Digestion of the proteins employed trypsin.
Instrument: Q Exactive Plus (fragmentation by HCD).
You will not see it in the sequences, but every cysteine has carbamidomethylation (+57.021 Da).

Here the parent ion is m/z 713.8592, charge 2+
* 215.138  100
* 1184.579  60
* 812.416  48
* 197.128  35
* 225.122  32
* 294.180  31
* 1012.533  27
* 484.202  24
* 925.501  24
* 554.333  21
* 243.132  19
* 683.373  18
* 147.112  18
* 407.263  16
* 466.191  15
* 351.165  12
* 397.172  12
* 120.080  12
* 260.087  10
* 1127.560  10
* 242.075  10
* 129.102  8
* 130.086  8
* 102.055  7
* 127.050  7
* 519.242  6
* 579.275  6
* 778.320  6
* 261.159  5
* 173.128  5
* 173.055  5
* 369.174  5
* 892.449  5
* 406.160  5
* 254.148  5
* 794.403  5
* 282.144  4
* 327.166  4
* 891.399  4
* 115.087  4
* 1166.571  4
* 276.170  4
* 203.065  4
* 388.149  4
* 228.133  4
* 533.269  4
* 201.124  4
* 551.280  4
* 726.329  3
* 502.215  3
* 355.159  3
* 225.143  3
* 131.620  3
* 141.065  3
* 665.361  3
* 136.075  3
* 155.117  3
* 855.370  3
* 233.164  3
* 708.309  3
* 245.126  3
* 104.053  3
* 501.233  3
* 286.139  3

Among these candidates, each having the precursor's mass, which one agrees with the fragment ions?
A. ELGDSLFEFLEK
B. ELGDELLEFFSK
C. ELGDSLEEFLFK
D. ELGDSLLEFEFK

Candidate C. Tally of matched b and y ions: 10 for A, 5 for B, 12 for C and 9 for D.

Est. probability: 0.99
Peak identities: 102.055 -> a1 | 120.080 -> imm F | 129.102 -> y1-H2O | 130.086 -> y1-NH3 | 147.112 -> y1 | 173.055 -> int GD | 173.128 -> int SL-CO | 201.124 -> int SL | 203.065 -> int DS | 215.138 -> a2 | 225.122 -> b2-H2O | 233.164 -> int FL-CO | 242.075 -> int GDS-H2O | 243.132 -> b2 | 260.087 -> int GDS | 261.159 -> int FL | 276.170 -> y2-H2O | 282.144 -> b3-H2O | 286.139 -> int LGD | 294.180 -> y2 | 388.149 -> int EEF-H2O | 397.172 -> b4-H2O | 406.160 -> int EEF | 407.263 -> y3 | 484.202 -> b5-H2O | 502.215 -> b5 | 519.242 -> int LEEF | 554.333 -> y4 | 665.361 -> y5-H2O | 683.373 -> y5 | 726.329 -> b7-H2O | 794.403 -> y6-H2O | 812.416 -> y6 | 855.370 -> b8-H2O | 925.501 -> y7 | 1012.533 -> y8 | 1127.560 -> y9 | 1166.571 -> y10-H2O | 1184.579 -> y10